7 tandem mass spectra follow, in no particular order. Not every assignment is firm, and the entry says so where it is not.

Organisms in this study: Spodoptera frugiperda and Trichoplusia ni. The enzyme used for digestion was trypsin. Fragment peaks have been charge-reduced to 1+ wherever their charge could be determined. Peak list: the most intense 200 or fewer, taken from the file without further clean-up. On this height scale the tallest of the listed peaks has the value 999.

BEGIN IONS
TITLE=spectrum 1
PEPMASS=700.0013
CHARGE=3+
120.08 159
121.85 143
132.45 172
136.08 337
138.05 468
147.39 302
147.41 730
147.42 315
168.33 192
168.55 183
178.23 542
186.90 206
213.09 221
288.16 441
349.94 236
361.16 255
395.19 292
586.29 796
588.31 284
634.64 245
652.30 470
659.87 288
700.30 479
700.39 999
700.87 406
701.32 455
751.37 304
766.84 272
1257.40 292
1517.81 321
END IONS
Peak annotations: 395.19 = y3 | 652.30 = y5 | 751.37 = y6 | 288.16 = b3
Proposed peptide: SSIMLGLGESDQQVEQTM[Oxidation]K selected as M+1 - low

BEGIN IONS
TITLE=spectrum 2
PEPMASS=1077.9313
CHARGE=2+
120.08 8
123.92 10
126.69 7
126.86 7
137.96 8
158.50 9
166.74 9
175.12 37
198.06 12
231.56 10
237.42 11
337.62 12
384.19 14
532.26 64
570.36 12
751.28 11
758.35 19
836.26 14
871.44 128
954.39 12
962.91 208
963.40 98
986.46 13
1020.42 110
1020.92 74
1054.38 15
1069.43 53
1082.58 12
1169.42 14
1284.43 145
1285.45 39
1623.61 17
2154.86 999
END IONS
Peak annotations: no ion series assigned
Proposed peptide: not identified

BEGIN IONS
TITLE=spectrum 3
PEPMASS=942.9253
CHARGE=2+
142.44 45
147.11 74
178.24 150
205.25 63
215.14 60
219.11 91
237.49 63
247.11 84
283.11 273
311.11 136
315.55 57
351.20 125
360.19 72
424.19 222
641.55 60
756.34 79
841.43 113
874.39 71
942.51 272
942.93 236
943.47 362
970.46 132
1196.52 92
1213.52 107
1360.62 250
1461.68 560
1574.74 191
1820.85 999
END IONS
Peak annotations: 147.11 = y1 | 351.20 = y3 | 970.46 = y9 | 1360.62 = y12 | 1461.68 = y13 | 1574.74 = y14 | 311.11 = b2 | 424.19 = b3 | 1196.52 = y11-NH3 | 247.11 = b2-CH4SO | 360.19 = b3-CH4SO | 283.11 = a2 | 942.93 = prec++
Proposed peptide: M[Oxidation]YITFQDEPTGNVGFK + a sodium ion in place of a proton (+21.982 Da) (site open) - low

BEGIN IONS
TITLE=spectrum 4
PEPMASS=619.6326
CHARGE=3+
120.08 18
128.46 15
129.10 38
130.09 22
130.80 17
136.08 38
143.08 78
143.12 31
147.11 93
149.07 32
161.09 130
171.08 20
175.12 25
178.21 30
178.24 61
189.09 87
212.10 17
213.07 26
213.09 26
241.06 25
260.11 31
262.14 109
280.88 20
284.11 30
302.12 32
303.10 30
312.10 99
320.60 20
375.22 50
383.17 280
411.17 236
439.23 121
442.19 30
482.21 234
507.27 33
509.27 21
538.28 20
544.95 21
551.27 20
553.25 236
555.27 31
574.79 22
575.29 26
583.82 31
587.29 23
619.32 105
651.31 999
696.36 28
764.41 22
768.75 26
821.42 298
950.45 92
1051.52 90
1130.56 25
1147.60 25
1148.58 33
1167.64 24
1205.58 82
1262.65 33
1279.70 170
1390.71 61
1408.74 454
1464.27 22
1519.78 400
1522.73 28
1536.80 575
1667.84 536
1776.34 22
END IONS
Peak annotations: 175.12 = y1 | 439.23 = y3 | 651.31 = y5 | 764.41 = y6 | 821.42 = y7 | 950.45 = y8 | 1051.52 = y9 | 1148.58 = y10 | 574.79 = y10++ | 1205.58 = y11 | 241.06 = b2 | 312.10 = b3 | 411.17 = b4 | 482.21 = b5 | 553.25 = b6 | 1130.56 = y10-H2O | 213.07 = a2 | 284.11 = a3 | 383.17 = a4 | 143.08 = internal AA | 213.09 = internal PD | 136.08 = imm Y
Proposed peptide: C[Pyro-carbamidomethyl]PAVAAVGPTEGLPDYTR - medium

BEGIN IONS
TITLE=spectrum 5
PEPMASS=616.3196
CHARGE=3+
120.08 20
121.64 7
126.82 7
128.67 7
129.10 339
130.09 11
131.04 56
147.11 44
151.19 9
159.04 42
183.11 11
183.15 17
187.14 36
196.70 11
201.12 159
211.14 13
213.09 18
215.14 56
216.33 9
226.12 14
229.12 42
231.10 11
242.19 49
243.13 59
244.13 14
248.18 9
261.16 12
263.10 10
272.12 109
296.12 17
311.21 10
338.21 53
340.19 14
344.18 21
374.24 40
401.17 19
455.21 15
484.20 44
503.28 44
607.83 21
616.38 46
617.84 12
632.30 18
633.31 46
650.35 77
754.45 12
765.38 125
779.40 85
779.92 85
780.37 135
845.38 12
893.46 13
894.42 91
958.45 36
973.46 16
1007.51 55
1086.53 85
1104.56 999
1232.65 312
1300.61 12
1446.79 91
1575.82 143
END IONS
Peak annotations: 147.11 = y1 | 374.24 = y3 | 503.28 = y4 | 650.35 = y5 | 765.38 = y6 | 894.42 = y7 | 1007.51 = y8 | 1104.56 = y9 | 1232.65 = y10 | 1446.79 = y12 | 1575.82 = y13 | 159.04 = b1 | 272.12 = b2 | 401.17 = b3 | 129.10 = y1-H2O | 130.09 = y1-NH3 | 242.19 = y2-H2O | 1086.53 = y9-H2O | 607.83 = y10-H2O++ | 779.40 = y13-H2O++ | 484.20 = b4-H2O | 131.04 = a1 | 244.13 = a2 | 183.15 = internal PL-CO | 187.14 = internal TL-CO | 211.14 = internal PL | 213.09 = internal ET-H2O | 215.14 = internal TL | 231.10 = internal ET | 243.13 = internal LE | 263.10 = internal DF | 340.19 = internal PLE | 344.18 = internal LET | 455.21 = internal PLED | 120.08 = imm F
Proposed peptide: [Carbamyl]-DLETLKPLEDFENLK - fairly high
Elemental formula: C82H131N19O29
Theoretical neutral mass: 1845.9360 Da

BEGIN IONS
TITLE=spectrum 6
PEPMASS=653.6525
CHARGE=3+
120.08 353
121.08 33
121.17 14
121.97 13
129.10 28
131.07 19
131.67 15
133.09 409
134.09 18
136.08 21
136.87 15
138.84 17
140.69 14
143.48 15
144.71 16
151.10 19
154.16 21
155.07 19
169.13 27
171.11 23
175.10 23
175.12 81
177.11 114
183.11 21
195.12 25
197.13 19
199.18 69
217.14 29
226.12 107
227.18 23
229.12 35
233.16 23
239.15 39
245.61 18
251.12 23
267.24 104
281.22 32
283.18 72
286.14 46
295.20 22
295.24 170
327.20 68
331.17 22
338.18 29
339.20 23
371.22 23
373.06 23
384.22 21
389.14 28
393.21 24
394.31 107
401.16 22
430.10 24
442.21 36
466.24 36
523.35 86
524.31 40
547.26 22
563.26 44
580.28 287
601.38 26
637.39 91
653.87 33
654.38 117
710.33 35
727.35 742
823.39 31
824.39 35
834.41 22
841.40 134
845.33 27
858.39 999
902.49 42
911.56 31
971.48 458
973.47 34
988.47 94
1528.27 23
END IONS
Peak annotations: 175.12 = y1 | 338.18 = y2 | 466.24 = y3 | 580.28 = y4 | 727.35 = y5 | 858.39 = y6 | 971.48 = y7 | 171.11 = b2 | 384.22 = b4 | 841.40 = b9 | 988.47 = b10 | 563.26 = y4-NH3 | 710.33 = y5-NH3 | 823.39 = b9-H2O | 229.12 = internal ID | 401.16 = internal GIDN[Deamidated] | 120.08 = imm F | 136.08 = imm Y | 121.08 = imm F iso1
Proposed peptide: IGVNGIDN[Deamidated]GFIMFNQYR - medium / IGVN[Deamidated]GIDNGFIMFNQYR - very low

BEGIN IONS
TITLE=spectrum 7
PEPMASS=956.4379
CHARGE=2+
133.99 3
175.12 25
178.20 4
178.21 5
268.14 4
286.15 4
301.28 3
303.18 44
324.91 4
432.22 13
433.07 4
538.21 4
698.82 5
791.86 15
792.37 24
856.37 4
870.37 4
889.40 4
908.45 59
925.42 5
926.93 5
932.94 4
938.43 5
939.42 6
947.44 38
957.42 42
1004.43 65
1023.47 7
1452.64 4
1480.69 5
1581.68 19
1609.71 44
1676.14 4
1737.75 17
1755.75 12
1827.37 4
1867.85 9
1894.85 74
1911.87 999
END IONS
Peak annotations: 175.12 = y1 | 303.18 = y2 | 432.22 = y3 | 908.45 = y7 | 1023.47 = y8 | 538.21 = b5 | 889.40 = b8 | 1004.43 = b9 | 1609.71 = b14 | 1737.75 = b15 | 286.15 = y2-NH3 | 947.44 = prec-H2O++ | 1911.87 = prec
Proposed peptide: LSEGETLHDFISEEQR with a sodium ion in place of a proton (+21.982 Da); the site is not settled - low